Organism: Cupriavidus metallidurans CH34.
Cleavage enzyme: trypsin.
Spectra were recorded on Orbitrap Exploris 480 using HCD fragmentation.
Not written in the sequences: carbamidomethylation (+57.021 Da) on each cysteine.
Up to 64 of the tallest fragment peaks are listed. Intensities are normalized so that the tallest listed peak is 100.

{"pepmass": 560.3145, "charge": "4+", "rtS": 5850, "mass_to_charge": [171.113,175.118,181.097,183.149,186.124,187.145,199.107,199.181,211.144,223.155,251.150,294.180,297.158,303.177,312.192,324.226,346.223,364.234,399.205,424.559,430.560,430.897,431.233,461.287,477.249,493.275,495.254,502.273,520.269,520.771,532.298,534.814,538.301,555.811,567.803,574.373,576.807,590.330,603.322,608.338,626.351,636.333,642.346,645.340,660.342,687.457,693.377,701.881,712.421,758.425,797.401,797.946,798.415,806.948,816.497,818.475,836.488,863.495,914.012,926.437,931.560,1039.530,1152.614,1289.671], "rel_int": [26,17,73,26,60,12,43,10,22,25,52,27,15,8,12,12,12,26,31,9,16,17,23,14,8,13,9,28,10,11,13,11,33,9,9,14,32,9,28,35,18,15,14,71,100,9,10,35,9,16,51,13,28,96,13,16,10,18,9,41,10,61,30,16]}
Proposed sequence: EGKPTLPLLHLLEHGTAQQR (very high, 99%)
Molecular formula: C99H164N30O29; Calculated mass: 2237.2280 Da; Bonds covered: 16 of 19; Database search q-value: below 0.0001; Source protein: Octaprenyl diphosphate synthase (ispB, Q1LIP7); Protein positions: 236-255; Organism: Cupriavidus metallidurans; Measured neutral mass: 2237.229 Da; Order not fixed by the main ion series: E1-P4
Assignments:
171.113 internal-PT-CO
175.118 y1
181.097 internal-PT-H2O
183.149 internal-LP-CO
186.124 internal-GK
199.107 internal-PT
211.144 internal-LP
223.155 internal-LH-CO
251.150 internal-LH
294.180 internal-PTL-H2O
297.158 b3-H2O
303.177 y2
312.192 internal-PTL
324.226 internal-LPL
364.234 internal-LLH
399.205 y7^2
430.560 y11^3
430.897 y11^3 isotope
431.233 y3
461.287 internal-PLLH
493.275 internal-HLLE
495.254 b5-H2O
502.273 y4
520.269 y9^2
520.771 y9^2 isotope
534.814 b10-H2O^2
538.301 y14^3
555.811 parent-H2O^4
567.803 y10-H2O^2
574.373 internal-PLLHL
576.807 y10^2
603.322 y5
608.338 b6-H2O
626.351 b6
636.333 y11-H2O^2
645.340 y11^2
660.342 y6
687.457 internal-PLLHLL
701.881 y12^2
712.421 b13-H2O^2
758.425 y13^2
797.401 y7
797.946 y14-H2O^2
806.948 y14^2
836.488 b8
863.495 y15^2
914.012 y16^2
926.437 y8
931.560 b9-H2O
1039.530 y9
1152.614 y10
1289.671 y11